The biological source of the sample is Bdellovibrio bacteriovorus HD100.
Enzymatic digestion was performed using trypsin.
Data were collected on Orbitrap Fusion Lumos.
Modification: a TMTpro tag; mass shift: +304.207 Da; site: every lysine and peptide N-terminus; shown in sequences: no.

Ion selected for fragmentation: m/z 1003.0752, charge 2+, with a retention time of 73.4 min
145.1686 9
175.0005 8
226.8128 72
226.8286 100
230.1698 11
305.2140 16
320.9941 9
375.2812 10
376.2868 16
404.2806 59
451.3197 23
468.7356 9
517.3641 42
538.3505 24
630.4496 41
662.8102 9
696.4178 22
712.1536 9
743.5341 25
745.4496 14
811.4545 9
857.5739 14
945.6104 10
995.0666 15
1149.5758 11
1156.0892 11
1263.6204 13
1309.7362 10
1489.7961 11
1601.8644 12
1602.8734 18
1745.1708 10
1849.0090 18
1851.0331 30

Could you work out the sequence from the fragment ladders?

Precursor record: m/z 1003.0752 | charge 2+ | neutral mass 2004.136 Da.

y-ion ladder, read starting at the C-terminus, from H2O plus a proton (19.018):
y1 451.3197: +432.3019 = K(+304.21)
y2 538.3505: +87.0308 = S
y4 696.4178: +158.0673 = a gap, perhaps A + S, or G + T
y5 811.4545: +115.0367 = D
y 1601.8644: +790.4099 = an unassigned stretch
Last y -> MH+ (whole peptide): 403.28 = V with the terminal +304.21

b series, read from the N-terminus, starting from a proton (1.007):
b1 404.2806: +403.2733 = V with the terminal +304.21
b2 517.3641: +113.0835 = L/I
b3 630.4496: +113.0855 = L/I
b4 743.5341: +113.0845 = L/I
b5 857.5739: +114.0398 = N
b 1309.7362: +452.1623 = an unassigned stretch

b 857.5739 plus y 811.4545 differs from the neutral mass plus two protons by 337.12 = an unassigned stretch

What the steps support is VLLLN{337.12}D{158.0673}SK; they leave the rest open. Each L may be isoleucine.

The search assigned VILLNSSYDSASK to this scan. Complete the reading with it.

SSY weighs 337.127, for the gap of 337.12.
SA weighs 158.069, for the gap of 158.0673.
Peptide mass: 2004.139 Da (calculated).

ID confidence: 0.99
Annotation: 451.3197: y1, 538.3505: y2, 696.4178: y4, 811.4545: y5, 1601.8644: y12, 404.2806: b1, 517.3641: b2, 630.4496: b3, 743.5341: b4, 857.5739: b5, 1309.7362: b9, 376.2868: a1, 305.2140: whole tag, 1602.8734: y12 isotope